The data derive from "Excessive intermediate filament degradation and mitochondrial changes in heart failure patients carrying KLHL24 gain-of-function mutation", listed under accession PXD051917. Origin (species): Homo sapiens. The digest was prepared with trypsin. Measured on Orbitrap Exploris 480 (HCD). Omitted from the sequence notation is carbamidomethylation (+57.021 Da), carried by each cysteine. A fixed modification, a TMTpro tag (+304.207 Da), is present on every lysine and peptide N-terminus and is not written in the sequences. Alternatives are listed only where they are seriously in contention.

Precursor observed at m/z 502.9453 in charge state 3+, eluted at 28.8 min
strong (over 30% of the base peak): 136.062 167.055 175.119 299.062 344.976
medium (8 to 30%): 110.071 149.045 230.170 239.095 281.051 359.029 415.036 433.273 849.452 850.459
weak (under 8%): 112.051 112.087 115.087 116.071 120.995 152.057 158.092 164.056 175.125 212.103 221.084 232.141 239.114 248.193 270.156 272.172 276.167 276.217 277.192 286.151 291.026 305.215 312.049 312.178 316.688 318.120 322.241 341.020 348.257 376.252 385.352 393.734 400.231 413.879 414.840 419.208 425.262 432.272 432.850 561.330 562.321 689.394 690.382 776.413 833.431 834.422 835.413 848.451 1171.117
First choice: QQQQQHLHR (secure, 99%)
Modifications: only the fixed ones
Formula: C57[13C]7H104N22[15N]2O18
Calculated mass: 1505.8136 Da
Error: +0.3 ppm
Bonds covered: 8 of 8
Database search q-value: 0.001
Protein match: Constitutive coactivator of PPAR-gamma-like protein 2 (FAM120C, Q9NX05)
Residues: 33-41
What each peak is: y1 (175.119), imm. H (110.071), b1 (433.273), b2 (561.330), y4 (562.321), y2 (312.178), y3 (425.262), y1-NH3 (158.092), y5 (690.382), imm. R-NH3 (112.087), intact tag (305.215), b3 (689.394)